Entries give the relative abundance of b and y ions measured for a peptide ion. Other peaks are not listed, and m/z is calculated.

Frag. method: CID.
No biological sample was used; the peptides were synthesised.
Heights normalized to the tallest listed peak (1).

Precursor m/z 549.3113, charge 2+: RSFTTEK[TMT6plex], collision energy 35
244.140,0.05 (b2)
354.210,0.01 (y4²⁺)
361.677,0.02 (b6²⁺)
376.276,0.74 (y1)
391.209,0.06 (b3)
427.745,0.03 (y5²⁺)
471.261,0.05 (y6²⁺)
492.257,0.09 (b4)
505.318,0.30 (y2)
593.304,0.08 (b5)
606.366,0.19 (y3)
707.414,0.22 (y4)
722.347,0.36 (b6)
854.482,0.22 (y5)
941.514,1.00 (y6)

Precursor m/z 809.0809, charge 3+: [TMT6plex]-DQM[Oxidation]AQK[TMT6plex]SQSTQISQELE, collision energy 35
261.145,0.02 (y2)
345.197,0.07 (b1)
390.187,0.01 (y3)
473.256,0.03 (b2)
518.246,0.02 (y4)
588.826,0.13 (b6²⁺)
605.278,0.10 (y5)
620.291,0.02 (b3)
632.342,0.05 (b7²⁺)
691.328,0.03 (b4)
696.371,0.27 (b8²⁺)
718.362,0.07 (y6)
739.887,0.16 (b9²⁺)
790.411,0.21 (b10²⁺)
819.387,0.02 (b5)
846.420,0.05 (y7)
854.440,0.24 (b11²⁺)
867.957,0.02 (y13²⁺)
903.476,0.06 (y14²⁺)
910.982,1.00 (b12²⁺)
947.468,0.04 (y8)
954.498,0.23 (b13²⁺)
976.993,0.03 (y15²⁺)
1018.528,0.23 (b14²⁺)
1034.500,0.04 (y9)
1041.023,0.05 (y16²⁺)
1083.049,0.49 (b15²⁺)
1139.591,0.05 (b16²⁺)
1162.559,0.01 (y10)
1249.591,0.02 (y11)

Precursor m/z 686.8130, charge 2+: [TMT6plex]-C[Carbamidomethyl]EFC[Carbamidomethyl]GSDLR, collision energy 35
288.203,0.58 (y2)
390.201,0.03 (b1)
403.230,0.01 (y3)
490.262,0.03 (y4)
492.216,0.02 (y8²⁺)
519.243,0.07 (b2)
547.283,0.03 (y5)
666.312,0.14 (b3)
707.314,0.01 (y6)
826.343,0.06 (b4)
854.383,0.06 (y7)
883.364,0.04 (b5)
970.396,0.03 (b6)
983.425,0.03 (y8)
1085.423,1.00 (b7)
1198.507,0.05 (b8)

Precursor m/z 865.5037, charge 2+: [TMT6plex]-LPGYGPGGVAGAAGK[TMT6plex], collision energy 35
343.254,0.26 (b1)
376.276,0.03 (y1)
433.297,0.09 (y2)
497.328,0.03 (b3)
504.334,0.10 (y3)
507.301,0.04 (y10²⁺)
535.811,0.03 (y11²⁺)
575.371,0.04 (y4)
617.343,0.02 (y12²⁺)
632.393,0.25 (y5)
660.392,0.11 (b4)
694.380,1.00 (y14²⁺)
703.430,0.24 (y6)
717.413,0.10 (b5)
802.498,0.04 (y7)
859.520,0.01 (y8)
916.541,0.03 (y9)
928.509,0.02 (b8)
1013.594,0.18 (y10)
1027.577,0.06 (b9)
1070.616,0.21 (y11)
1098.615,0.05 (b10)
1155.636,0.01 (b11)
1226.673,0.04 (b12)
1233.679,0.04 (y12)
1290.700,0.03 (y13)
1297.710,0.03 (b13)
1354.732,0.02 (b14)
1387.753,0.65 (y14)

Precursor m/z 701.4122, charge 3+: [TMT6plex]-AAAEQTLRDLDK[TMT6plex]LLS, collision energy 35
301.207,0.11 (b1)
372.244,0.13 (b2)
443.282,0.21 (b3)
535.811,0.21 (b8²⁺)
572.324,0.44 (b4)
593.325,0.60 (b9²⁺)
594.861,0.06 (y8²⁺)
649.867,0.17 (b10²⁺)
651.403,0.13 (y9²⁺)
689.476,1.00 (y4)
707.380,0.63 (b11²⁺)
765.956,0.52 (y11²⁺)
801.430,0.19 (b6)
804.503,0.10 (y5)
830.478,0.06 (y12²⁺)
865.996,0.19 (y13²⁺)
886.009,0.05 (b12²⁺)
901.515,0.27 (y14²⁺)
914.514,0.08 (b7)
917.587,0.22 (y6)
942.551,0.03 (b13²⁺)
1032.614,0.14 (y7)
1185.642,0.05 (b9)
1413.754,0.05 (b11)

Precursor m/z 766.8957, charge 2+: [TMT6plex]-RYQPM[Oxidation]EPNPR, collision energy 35
272.172,0.05 (y2)
386.271,0.10 (b1)
483.267,1.00 (y4)
549.335,0.02 (b2)
574.292,0.01 (b7²⁺)
612.310,0.07 (y5)
631.313,0.06 (b8²⁺)
677.393,0.11 (b3)
679.840,0.04 (b9²⁺)
759.345,0.06 (y6)
856.398,0.04 (y7)
921.481,0.07 (b5)
984.457,0.02 (y8)
1050.524,0.50 (b6)
1147.577,0.10 (b7)
1261.620,0.07 (b8)
1358.672,0.02 (b9)

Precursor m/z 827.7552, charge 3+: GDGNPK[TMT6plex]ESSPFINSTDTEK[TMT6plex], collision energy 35
376.276,0.75 (y1)
505.318,0.38 (y2)
606.366,0.62 (y3)
673.333,0.25 (b11²⁺)
690.864,0.88 (y10²⁺)
721.393,1.00 (y4)
729.875,0.50 (b12²⁺)
734.380,0.12 (y11²⁺)
777.896,0.38 (y12²⁺)
786.896,0.88 (b13²⁺)
798.431,0.38 (b6)
909.473,0.50 (y6)
938.450,0.38 (b16²⁺)
1014.505,0.25 (b8)
1023.516,0.88 (y7)
1053.495,0.62 (b18²⁺)
1069.573,0.38 (y15²⁺)
1101.537,0.50 (b9)
1136.600,0.25 (y8)
1380.721,0.12 (y10)

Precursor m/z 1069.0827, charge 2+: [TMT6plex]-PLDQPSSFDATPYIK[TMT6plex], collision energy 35
376.276,0.16 (y1)
440.307,0.07 (b2)
489.360,0.09 (y2)
555.334,1.00 (b3)
652.423,0.02 (y3)
683.393,0.32 (b4)
749.476,0.56 (y4)
780.445,0.02 (b5)
849.433,0.01 (y13²⁺)
850.524,0.09 (y5)
867.477,0.03 (b6)
921.561,0.48 (y6)
954.509,0.07 (b7)
1036.588,0.20 (y7)
1101.578,0.04 (b8)
1183.656,0.05 (y8)
1216.605,0.42 (b9)
1270.688,0.04 (y9)
1287.642,0.09 (b10)
1357.720,0.05 (y10)
1388.690,0.29 (b11)
1454.773,0.39 (y11)
1582.831,0.29 (y12)
1648.806,0.08 (b13)
1697.858,0.06 (y13)
1761.890,0.11 (b14)

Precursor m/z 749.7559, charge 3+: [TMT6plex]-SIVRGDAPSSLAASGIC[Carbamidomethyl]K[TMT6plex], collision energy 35
268.657,0.01 (y2²⁺)
317.202,0.01 (b1)
343.232,0.06 (b4²⁺)
376.276,0.13 (y1)
397.226,0.01 (y5²⁺)
429.256,0.34 (b6²⁺)
430.286,0.03 (b2)
432.744,0.01 (y6²⁺)
464.774,0.06 (b7²⁺)
513.301,0.05 (b8²⁺)
524.805,0.01 (y8²⁺)
529.355,0.02 (b3)
536.306,0.37 (y2)
556.817,0.04 (b9²⁺)
600.333,0.11 (b10²⁺)
649.390,0.09 (y3)
656.875,0.20 (b11²⁺)
660.363,0.03 (y11²⁺)
685.456,0.25 (b4)
692.393,0.58 (b12²⁺)
695.882,0.15 (y12²⁺)
706.412,0.30 (y4)
727.912,1.00 (b13²⁺)
742.477,0.09 (b5)
771.428,0.20 (b14²⁺)
793.444,0.23 (y5)
799.939,0.22 (b15²⁺)
856.481,0.30 (b16²⁺)
857.504,0.13 (b6)
859.956,0.16 (y15²⁺)
864.481,0.15 (y6)
909.491,0.04 (y16²⁺)
928.541,0.04 (b7)
935.518,0.12 (y7)
936.496,0.11 (b17²⁺)
1025.594,0.02 (b8)
1048.602,0.11 (y8)
1135.634,0.01 (y9)
1199.658,0.02 (b10)
1312.742,0.02 (b11)
1319.719,0.02 (y11)
1383.779,0.01 (b12)
1390.756,0.11 (y12)
1454.816,0.02 (b13)

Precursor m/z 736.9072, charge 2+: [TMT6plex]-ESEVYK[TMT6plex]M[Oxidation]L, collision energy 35
359.213,0.23 (b1)
446.245,0.09 (b2)
557.804,0.05 (y7²⁺)
575.287,0.44 (b3)
597.842,1.00 (b6²⁺)
636.395,0.13 (y3)
671.360,0.85 (b7²⁺)
674.356,0.30 (b4)
799.459,0.20 (y4)
837.419,0.17 (b5)
898.527,0.18 (y5)
1027.570,0.07 (y6)
1114.602,0.21 (y7)
1194.677,0.02 (b6)

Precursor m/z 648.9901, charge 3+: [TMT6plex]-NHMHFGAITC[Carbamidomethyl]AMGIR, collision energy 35
288.203,0.12 (y2)
344.213,0.12 (b1)
345.224,0.12 (y3)
375.189,0.64 (b4²⁺)
448.724,0.48 (b5²⁺)
476.265,0.12 (y4)
477.234,0.72 (b6²⁺)
481.272,0.40 (b2)
512.753,1.00 (b7²⁺)
547.302,0.24 (y5)
569.295,0.56 (b8²⁺)
598.799,0.24 (y11²⁺)
612.313,0.68 (b3)
619.819,0.28 (b9²⁺)
667.329,0.28 (y12²⁺)
699.834,0.12 (b10²⁺)
707.333,0.32 (y6)
732.849,0.08 (y13²⁺)
735.353,0.12 (b11²⁺)
749.371,0.32 (b4)
800.873,0.08 (b12²⁺)
801.379,0.16 (y14²⁺)
808.380,1.00 (y7)
829.384,0.20 (b13²⁺)
885.926,0.24 (b14²⁺)
896.440,0.08 (b5)
921.464,0.40 (y8)
992.502,0.16 (y9)
1049.523,0.68 (y10)
1196.591,0.36 (y11)